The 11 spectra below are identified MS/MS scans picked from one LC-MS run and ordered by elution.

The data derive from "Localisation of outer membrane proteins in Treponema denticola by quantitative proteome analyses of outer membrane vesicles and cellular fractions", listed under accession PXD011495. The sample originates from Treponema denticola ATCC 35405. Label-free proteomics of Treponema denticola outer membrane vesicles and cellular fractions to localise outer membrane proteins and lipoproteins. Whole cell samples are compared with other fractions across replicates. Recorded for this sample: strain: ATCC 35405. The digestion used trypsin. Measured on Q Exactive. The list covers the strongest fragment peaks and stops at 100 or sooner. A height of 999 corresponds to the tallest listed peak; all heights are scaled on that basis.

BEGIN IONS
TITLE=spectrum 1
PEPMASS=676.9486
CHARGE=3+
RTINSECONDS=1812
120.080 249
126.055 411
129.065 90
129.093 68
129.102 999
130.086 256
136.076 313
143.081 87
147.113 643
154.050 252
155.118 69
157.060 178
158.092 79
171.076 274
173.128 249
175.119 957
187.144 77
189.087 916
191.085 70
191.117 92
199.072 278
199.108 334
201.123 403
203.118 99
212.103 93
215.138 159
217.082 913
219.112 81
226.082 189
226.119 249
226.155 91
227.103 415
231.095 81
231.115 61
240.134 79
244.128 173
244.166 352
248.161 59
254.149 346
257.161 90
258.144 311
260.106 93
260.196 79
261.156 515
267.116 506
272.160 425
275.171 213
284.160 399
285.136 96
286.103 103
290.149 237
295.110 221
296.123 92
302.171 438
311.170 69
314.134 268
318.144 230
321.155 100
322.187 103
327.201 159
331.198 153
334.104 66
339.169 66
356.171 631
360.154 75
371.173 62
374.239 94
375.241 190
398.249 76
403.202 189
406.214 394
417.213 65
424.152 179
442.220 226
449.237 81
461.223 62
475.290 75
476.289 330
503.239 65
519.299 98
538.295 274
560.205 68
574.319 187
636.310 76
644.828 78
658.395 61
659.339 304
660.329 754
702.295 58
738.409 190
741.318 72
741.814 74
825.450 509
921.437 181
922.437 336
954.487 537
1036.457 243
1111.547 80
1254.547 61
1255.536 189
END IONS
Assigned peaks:
y1-H2O 129.102
y1-NH3 130.086
y1 147.113
a2 189.087
b2-H2O 199.072
b2 217.082
y2-H2O 226.155
y2 244.166
b3-H2O 286.103
y3 331.198
y8 2+ 461.223
y5 574.319
y8 921.437
y8 isotope 922.437
y9 1036.457
y11 1254.547
Likeliest peptide: SESENPESMDSMEKDSPK with an M+2 precursor (90%)
Elemental formula: C79H127N21O37S2; Bonds covered: 8 of 17; Protein's organism: Treponema denticola

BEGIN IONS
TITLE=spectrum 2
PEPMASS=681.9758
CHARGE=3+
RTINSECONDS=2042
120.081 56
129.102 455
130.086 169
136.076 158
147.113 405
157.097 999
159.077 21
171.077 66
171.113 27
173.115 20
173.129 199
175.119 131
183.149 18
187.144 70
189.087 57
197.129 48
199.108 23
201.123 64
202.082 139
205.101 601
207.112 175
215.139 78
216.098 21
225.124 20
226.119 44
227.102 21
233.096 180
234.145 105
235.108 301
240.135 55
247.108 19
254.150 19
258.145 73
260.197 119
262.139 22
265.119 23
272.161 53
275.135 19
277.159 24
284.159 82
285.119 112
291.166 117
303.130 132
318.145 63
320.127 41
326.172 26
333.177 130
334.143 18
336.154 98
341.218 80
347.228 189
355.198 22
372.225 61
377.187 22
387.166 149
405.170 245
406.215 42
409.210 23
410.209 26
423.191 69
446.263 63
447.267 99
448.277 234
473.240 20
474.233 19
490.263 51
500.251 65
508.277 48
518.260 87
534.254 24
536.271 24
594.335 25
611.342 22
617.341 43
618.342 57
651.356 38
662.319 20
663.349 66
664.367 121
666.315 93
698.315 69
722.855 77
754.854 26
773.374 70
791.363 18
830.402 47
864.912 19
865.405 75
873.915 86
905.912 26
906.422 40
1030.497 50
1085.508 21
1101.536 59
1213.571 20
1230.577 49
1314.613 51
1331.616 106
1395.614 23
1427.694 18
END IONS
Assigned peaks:
y1-H2O 129.102
y1-NH3 130.086
y1 147.113
a2 205.101
b2 233.096
y2 234.145
internal-SNT-H2O 285.119
y3 291.166
internal-SNT 303.130
b3 320.127
y8 2+ 474.233
y5 534.254
y6 662.319
y12-CH4SO 2+ 666.315
y12 2+ 698.315
y13-CH4SO 2+ 722.855
y13 2+ 754.854
y7 791.363
y16-CH4SO 2+ 873.915
y16 2+ 905.912
y16 2+ isotope 906.422
y9-CH4SO 1030.497
y10-CH4SO 1101.536
y11-CH4SO 1230.577
y12-CH4SO 1331.616
y12 1395.614
Likeliest peptide: TMSNTLTEAM(+15.99)REQENGSK with an M+1 precursor (98%)
Elemental formula: C79H135N25O34S2; Bonds covered: 11 of 17; Protein's organism: Treponema denticola

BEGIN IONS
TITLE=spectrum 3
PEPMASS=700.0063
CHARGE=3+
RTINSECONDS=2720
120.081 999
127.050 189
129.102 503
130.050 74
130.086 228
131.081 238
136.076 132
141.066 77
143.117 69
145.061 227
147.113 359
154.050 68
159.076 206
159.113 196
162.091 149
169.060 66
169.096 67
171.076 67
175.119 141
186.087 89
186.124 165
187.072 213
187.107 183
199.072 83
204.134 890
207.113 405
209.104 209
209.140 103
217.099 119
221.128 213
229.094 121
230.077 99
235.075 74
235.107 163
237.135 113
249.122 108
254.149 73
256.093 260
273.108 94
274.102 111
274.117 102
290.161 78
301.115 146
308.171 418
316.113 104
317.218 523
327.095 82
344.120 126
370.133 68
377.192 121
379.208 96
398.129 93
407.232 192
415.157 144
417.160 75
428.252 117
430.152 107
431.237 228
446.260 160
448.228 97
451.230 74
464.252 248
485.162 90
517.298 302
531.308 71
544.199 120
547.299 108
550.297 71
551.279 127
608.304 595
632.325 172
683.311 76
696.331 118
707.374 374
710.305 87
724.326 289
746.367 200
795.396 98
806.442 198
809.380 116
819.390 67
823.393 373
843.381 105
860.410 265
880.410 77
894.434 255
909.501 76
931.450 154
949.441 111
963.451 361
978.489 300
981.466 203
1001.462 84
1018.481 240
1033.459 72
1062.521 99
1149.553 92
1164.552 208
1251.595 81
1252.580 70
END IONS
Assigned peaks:
b2-H2O 127.050
y1-H2O 129.102
y1-NH3 130.086
b2 145.061
y1 147.113
y3 2+ 159.113
y2-H2O 186.124
y2-NH3 187.107
y2 204.134
b3-H2O 256.093
b3 274.102
internal-NDA 301.115
internal-VAH 308.171
internal-DAE 316.113
y3 317.218
internal-NND 344.120
internal-AHVA 379.208
internal-ANND 415.157
b4 417.160
y4-H2O 428.252
y4 446.260
internal-E(+14.02)VAH 451.230
y5 517.298
y6 632.325
a7 696.331
b7 724.326
y7 746.367
a8 795.396
b8 823.393
y8-NH3 843.381
y8 860.410
b9 894.434
y9 931.450
b10-H2O 963.451
b10 981.466
y10-NH3 1001.462
y10 1018.481
b11-H2O 1062.521
b12-H2O 1149.553
Likeliest peptide: GSEE(+14.02)VAHVASVSANNDAEIGK (90%)
Elemental formula: C86H140N26O35; Error: -0.2 ppm; Bonds covered: 17 of 20; Protein's organism: Treponema denticola

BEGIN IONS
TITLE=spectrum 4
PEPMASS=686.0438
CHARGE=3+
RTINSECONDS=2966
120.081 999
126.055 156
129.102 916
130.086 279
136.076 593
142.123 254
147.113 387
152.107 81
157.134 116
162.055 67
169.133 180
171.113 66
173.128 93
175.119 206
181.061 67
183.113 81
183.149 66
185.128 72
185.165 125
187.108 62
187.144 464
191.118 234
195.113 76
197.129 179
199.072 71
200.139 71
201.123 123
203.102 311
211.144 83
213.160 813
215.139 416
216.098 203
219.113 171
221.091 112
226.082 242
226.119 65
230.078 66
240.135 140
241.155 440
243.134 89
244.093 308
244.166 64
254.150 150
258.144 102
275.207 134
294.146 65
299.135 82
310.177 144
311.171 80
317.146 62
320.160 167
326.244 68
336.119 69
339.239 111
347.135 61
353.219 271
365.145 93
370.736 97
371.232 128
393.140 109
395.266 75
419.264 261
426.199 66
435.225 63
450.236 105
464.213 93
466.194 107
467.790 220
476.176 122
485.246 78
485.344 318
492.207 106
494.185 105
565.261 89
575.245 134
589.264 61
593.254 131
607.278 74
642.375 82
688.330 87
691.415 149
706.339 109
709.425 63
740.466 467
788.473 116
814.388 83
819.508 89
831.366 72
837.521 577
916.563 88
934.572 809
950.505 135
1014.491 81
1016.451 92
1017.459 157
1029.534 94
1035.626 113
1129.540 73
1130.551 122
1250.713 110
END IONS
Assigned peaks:
y1-H2O 129.102
y1-NH3 130.086
Y immonium 136.076
y1 147.113
a2 187.144
b2-H2O 197.129
b2 215.139
internal-GDG 230.078
a3 244.166
b3-H2O 254.150
y2 275.207
internal-SQT-H2O 299.135
internal-SQT 317.146
internal-GYV 320.160
internal-DGY 336.119
internal-PLK 339.239
y7 2+ 370.736
internal-GDGY 393.140
y8 2+ 419.264
b5-H2O 426.199
internal-PPPGT 450.236
y9 2+ 467.790
y4 485.344
b6-H2O 589.264
b6 607.278
b7-H2O 688.330
b7 706.339
y7 740.466
y8-H2O 819.508
y8 837.521
y9-H2O 916.563
y9 934.572
y10 1035.626
y12 1250.713
Likeliest peptide: ITGDGYVVSQTPPPGTPLKK with an M+1 precursor (99%)
Elemental formula: C93H151N23O29; Bonds covered: 11 of 19; Protein's organism: Treponema denticola

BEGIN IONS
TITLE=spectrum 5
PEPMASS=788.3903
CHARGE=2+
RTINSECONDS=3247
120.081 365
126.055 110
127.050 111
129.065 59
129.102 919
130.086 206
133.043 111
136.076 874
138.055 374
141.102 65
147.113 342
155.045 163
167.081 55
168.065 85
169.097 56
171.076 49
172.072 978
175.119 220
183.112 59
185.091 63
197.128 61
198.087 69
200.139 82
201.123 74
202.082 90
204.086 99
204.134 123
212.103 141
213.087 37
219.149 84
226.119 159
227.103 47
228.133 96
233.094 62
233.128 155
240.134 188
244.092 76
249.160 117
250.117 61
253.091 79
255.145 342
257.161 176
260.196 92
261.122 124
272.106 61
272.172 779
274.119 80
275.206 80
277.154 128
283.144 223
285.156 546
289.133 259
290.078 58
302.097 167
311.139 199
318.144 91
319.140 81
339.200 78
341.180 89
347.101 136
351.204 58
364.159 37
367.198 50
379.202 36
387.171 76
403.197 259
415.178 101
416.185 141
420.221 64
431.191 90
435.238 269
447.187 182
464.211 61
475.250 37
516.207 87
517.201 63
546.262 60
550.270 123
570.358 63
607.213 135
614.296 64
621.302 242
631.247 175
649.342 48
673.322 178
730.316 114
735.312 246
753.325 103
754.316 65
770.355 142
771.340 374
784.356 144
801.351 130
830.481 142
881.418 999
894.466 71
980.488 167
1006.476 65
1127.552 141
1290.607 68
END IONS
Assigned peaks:
F immonium 120.081
y1-H2O 129.102
y1-NH3 130.086
C(cam) immonium 133.043
Y immonium 136.076
y1 147.113
b2-NH3 155.045
b2 172.072
a3 257.161
y2 275.206
b3 285.156
internal-PYG 318.144
internal-GEC(+57.02) 347.101
b4-NH3 431.191
y3 435.238
internal-PYGE 447.187
y5 621.302
internal-PYGEC(+57.02)K 735.312
y7 881.418
y8 980.488
y9 1127.552
y10 1290.607
Likeliest peptide: GNLYFVPYGEC(+57.02)KK with an M+1 precursor (99%)
Elemental formula: C73H107N17O20S; Bonds covered: 9 of 12; Protein's organism: Treponema denticola

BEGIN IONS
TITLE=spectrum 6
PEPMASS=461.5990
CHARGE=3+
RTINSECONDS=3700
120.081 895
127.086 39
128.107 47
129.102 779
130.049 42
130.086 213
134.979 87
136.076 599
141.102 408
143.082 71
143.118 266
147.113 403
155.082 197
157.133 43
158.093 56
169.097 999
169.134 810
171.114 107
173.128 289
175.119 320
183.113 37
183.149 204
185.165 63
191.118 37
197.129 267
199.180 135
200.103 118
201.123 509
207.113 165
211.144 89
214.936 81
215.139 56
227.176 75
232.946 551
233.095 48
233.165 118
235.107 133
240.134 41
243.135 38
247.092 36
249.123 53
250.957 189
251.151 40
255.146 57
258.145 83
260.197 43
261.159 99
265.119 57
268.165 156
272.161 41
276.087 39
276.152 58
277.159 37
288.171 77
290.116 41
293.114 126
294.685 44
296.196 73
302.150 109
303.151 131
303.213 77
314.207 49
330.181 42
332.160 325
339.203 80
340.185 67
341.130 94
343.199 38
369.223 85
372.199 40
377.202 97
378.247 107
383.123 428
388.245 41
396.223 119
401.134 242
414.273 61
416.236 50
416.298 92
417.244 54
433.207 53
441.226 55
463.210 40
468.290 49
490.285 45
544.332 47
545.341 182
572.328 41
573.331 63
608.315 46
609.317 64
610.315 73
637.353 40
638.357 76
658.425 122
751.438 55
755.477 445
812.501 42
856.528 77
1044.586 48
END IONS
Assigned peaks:
y1-NH3 158.093
a2 169.134
y1 175.119
b2 197.129
b3 268.165
y2 303.213
b4 339.203
y6 2+ 378.247
b5 396.223
y3 416.298
y4 545.341
y5 658.425
y6 755.477
y7 856.528
y9 1044.586
Likeliest peptide: (+26.02)-AVAAGMTPLELKR (85%)
Error: +0.0 ppm; Bonds covered: 11 of 12; Protein's organism: Treponema denticola

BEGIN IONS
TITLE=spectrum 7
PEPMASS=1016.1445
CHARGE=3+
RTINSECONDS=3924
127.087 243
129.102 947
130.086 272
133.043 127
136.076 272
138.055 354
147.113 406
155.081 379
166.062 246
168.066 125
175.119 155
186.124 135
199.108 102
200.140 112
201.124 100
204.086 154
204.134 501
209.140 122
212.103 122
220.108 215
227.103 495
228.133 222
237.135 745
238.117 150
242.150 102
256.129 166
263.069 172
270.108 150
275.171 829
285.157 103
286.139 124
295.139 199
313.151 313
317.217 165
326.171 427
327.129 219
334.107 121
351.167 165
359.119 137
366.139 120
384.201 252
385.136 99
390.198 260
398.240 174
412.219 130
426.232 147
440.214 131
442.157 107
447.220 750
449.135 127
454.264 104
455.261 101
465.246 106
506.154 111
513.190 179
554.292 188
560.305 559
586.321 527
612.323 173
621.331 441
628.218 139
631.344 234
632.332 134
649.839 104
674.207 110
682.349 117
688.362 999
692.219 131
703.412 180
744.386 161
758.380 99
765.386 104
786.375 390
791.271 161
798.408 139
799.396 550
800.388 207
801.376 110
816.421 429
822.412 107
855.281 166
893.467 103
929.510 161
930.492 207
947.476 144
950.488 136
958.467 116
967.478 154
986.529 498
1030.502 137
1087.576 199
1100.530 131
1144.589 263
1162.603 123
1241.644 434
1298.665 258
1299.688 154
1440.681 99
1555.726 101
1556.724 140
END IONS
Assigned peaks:
C(cam) immonium 133.043
Y immonium 136.076
y1 175.119
y3-H2O 2+ 186.124
y8-H2O 2+ 465.246
y6 703.412
a7 758.380
b7 786.375
y8 947.476
b9 1030.502
y10-H2O 1144.589
y10 1162.603
y12 1440.681
y13 1555.726
y13 isotope 1556.724
Likeliest peptide: RQDEVGTPFC(+57.02)VTVDYDSKEDNTVTLR with an M+2 precursor (85%)
Elemental formula: C128H202N36O48S; Bonds covered: 8 of 25; Protein's organism: Treponema denticola

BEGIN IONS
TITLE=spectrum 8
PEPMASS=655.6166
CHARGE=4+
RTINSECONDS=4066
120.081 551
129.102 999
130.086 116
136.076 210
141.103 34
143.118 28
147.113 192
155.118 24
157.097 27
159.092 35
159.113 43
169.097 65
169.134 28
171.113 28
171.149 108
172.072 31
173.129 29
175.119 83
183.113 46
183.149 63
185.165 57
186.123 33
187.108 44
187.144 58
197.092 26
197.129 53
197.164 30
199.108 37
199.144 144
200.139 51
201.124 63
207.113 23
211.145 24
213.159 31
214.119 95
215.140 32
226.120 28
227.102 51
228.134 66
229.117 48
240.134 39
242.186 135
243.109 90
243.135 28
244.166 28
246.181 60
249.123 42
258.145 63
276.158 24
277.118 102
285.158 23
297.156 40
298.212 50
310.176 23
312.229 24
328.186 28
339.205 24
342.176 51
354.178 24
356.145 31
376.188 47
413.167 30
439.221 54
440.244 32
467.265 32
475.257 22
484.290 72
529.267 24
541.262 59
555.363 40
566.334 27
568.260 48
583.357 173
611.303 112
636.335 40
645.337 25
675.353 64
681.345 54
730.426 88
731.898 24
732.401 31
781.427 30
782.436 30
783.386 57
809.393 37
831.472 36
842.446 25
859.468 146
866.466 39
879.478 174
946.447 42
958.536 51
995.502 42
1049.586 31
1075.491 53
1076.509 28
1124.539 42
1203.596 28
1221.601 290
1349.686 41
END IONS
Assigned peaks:
F immonium 120.081
y1-H2O 129.102
y1-NH3 130.086
Y immonium 136.076
internal-AV-CO 143.118
y1 147.113
internal-AV 171.113
internal-VV-CO 171.149
internal-NG 172.072
internal-VL-CO 185.165
internal-GK 186.123
internal-PE-CO 199.108
internal-VV 199.144
internal-IN-CO 200.139
internal-EV-CO 201.124
internal-VL 213.159
internal-LE-CO 215.140
internal-PE 227.102
internal-IN 228.134
internal-EV 229.117
b2 242.186
internal-NGA 243.109
internal-LE 243.135
internal-FE-CO 249.123
y2-H2O 258.145
y2 276.158
internal-FE 277.118
internal-ING 285.158
internal-VVV 298.212
internal-EVV-H2O 310.176
internal-VVL 312.229
internal-EVV 328.186
b3-NH3 339.205
internal-NGAV 342.176
internal-PEE 356.145
internal-VFE 376.188
internal-PEEG 413.167
y3 439.221
b5-NH3 467.265
internal-VFEV 475.257
b5 484.290
internal-PEEGK 541.262
a6 555.363
b6-NH3 566.334
y4 568.260
b6 583.357
y10 2+ 611.303
y11 2+ 675.353
y5 681.345
b7 730.426
y12 2+ 731.898
y12 2+ isotope 732.401
y13 2+ 781.427
a8 831.472
b8-NH3 842.446
b8 859.468
y7 866.466
b9 958.536
y8 995.502
y9 1124.539
y10-H2O 1203.596
y10 1221.601
y11 1349.686
Likeliest peptide: KINGAVFEVVVLKPEEGKLEYEK with an M+1 precursor (99%)
Elemental formula: C121H196N28O36; Bonds covered: 18 of 22; Protein's organism: Treponema denticola

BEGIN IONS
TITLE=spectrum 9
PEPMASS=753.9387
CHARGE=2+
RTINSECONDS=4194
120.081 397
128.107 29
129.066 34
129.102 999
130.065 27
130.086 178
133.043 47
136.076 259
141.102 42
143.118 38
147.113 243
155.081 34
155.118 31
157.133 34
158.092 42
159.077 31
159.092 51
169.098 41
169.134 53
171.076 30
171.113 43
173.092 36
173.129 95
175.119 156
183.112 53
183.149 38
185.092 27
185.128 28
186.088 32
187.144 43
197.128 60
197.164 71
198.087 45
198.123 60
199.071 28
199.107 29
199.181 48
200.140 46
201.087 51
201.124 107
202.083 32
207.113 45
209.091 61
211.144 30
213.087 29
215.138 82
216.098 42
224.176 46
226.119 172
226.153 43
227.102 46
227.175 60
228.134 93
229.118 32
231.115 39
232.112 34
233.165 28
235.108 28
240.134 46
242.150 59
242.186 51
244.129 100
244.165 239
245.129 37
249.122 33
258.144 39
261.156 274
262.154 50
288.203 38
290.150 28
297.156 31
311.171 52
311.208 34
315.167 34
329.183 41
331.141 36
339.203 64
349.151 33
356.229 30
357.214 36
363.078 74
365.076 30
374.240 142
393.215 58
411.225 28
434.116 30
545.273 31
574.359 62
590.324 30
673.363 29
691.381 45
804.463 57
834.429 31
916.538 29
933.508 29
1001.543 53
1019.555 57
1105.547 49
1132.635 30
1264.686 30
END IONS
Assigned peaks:
F immonium 120.081
y1-H2O 129.102
y1-NH3 130.086
y1 147.113
b2-H2O 224.176
b2 242.186
y2-NH3 244.129
y2 261.156
internal-LNS-H2O 297.156
internal-LQS-H2O 311.171
internal-LNS 315.167
internal-LQS 329.183
internal-NSF-H2O 331.141
b3-NH3 339.203
internal-NSF 349.151
b3 356.229
y3-NH3 357.214
y3 374.240
y5 574.359
b5 590.324
b6-H2O 673.363
b6 691.381
b7 804.463
y8 916.538
b9-H2O 1001.543
b9 1019.555
b10 1132.635
y11 1264.686
Likeliest peptide: KLNSFTLQSILNK with an M+1 precursor (99%)
Elemental formula: C68H116N18O20; Bonds covered: 10 of 12; Protein's organism: Treponema denticola

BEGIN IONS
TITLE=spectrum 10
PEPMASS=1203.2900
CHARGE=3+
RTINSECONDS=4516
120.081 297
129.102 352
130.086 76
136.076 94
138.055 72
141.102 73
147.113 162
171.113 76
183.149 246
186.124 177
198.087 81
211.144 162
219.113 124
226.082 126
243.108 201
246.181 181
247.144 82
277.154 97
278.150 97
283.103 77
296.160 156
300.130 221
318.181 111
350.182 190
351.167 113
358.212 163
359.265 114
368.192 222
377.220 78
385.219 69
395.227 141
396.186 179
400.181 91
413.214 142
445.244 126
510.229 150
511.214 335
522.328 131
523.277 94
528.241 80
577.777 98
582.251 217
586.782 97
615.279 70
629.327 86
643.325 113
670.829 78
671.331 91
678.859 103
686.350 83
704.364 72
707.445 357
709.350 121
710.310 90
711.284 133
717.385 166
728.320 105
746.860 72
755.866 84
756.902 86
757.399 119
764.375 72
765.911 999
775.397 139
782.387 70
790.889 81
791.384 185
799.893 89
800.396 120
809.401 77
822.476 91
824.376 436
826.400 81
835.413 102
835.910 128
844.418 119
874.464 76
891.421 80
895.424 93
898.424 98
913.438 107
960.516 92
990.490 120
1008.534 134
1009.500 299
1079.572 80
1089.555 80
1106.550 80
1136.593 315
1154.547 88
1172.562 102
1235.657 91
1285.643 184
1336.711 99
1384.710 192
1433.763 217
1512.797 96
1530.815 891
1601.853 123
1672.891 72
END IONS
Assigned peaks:
F immonium 120.081
y1-H2O 129.102
y1-NH3 130.086
Y immonium 136.076
y1 147.113
internal-GI 171.113
internal-PI-CO 183.149
internal-GK 186.124
internal-PI 211.144
internal-FA 219.113
b2-NH3 226.082
b2 243.108
y2 246.181
internal-VF 247.144
internal-YL 277.154
internal-PPT-H2O 278.150
b3-NH3 283.103
internal-PPT 296.160
b3 300.130
internal-AVF 318.181
internal-PIF 358.212
y3 359.265
a4 385.219
internal-PPTV 395.227
b4-NH3 396.186
internal-NGID 400.181
b4 413.214
internal-PIFS 445.244
b5-H2O 510.229
b5-NH3 511.214
y4 522.328
b5 528.241
b6-NH3 582.251
b13-NH3 2+ 670.829
b13-NH3 2+ isotope 671.331
y6 707.445
b7-H2O 710.310
y14 2+ 717.385
b7 728.320
y15-H2O 2+ 756.902
y15-NH3 2+ 757.399
b15-H2O 2+ 764.375
y15 2+ 765.911
b16-H2O 2+ 799.893
b16-H2O 2+ isotope 800.396
y7 822.476
b17-H2O 2+ 835.413
b17-NH3 2+ 835.910
b17 2+ 844.418
b9-H2O 895.424
b9 913.438
y9 1008.534
y10 1079.572
b11-NH3 1106.550
y11 1136.593
y12 1235.657
y13 1336.711
y14 1433.763
y15-H2O 1512.797
y15 1530.815
y16 1601.853
y17 1672.891
Likeliest peptide: QNGIDAEGKPIFSSTAAVFAAPPTVGAGEDGKYLVK with an M+2 precursor (99%)
Elemental formula: C162H253N41O52; Bonds covered: 22 of 35; Protein's organism: Treponema denticola

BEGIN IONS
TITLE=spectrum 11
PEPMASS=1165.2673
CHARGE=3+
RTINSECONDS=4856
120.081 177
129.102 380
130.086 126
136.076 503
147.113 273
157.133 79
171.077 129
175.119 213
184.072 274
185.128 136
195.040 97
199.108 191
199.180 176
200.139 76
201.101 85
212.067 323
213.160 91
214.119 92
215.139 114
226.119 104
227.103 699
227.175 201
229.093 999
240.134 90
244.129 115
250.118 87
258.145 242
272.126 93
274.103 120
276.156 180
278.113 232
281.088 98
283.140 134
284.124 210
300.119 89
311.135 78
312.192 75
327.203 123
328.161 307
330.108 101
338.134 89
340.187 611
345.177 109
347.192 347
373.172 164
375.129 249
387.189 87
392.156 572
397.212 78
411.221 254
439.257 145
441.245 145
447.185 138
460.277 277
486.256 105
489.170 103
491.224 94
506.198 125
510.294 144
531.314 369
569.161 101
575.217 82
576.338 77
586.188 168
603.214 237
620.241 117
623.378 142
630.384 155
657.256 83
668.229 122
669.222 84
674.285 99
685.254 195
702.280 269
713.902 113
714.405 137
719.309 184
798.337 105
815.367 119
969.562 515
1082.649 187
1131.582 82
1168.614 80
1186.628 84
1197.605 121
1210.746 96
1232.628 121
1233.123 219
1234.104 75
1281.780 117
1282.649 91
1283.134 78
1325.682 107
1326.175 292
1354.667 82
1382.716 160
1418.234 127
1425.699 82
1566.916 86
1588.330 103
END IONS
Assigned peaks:
F immonium 120.081
y1-H2O 129.102
y1-NH3 130.086
Y immonium 136.076
y1 147.113
a2 201.101
b2-NH3 212.067
b2 229.093
y2-H2O 258.145
internal-DGV 272.126
internal-TDG 274.103
y2 276.156
internal-NVL 327.203
internal-NNV 328.161
internal-LPE 340.187
y3 347.192
internal-TDGV 373.172
b3-NH3 375.129
internal-ITDG 387.189
b3 392.156
internal-PEIV 439.257
internal-NNVL 441.245
y4 460.277
b4-NH3 489.170
internal-YNNV 491.224
b4 506.198
internal-PEIVA 510.294
y5 531.314
b5-NH3 603.214
b5 620.241
internal-PEIVAL 623.378
y6 630.384
b6-NH3 702.280
b6 719.309
b7-NH3 815.367
y9 969.562
y10 1082.649
y11 1210.746
y12 1281.780
y15 1566.916
Likeliest peptide: NNYNNVLIITDGVFSM(+15.99)DGDIAKLPEIVALAEK with an M+1 precursor (99%)
Elemental formula: C155H250N38O51S; Bonds covered: 16 of 31; Protein's organism: Treponema denticola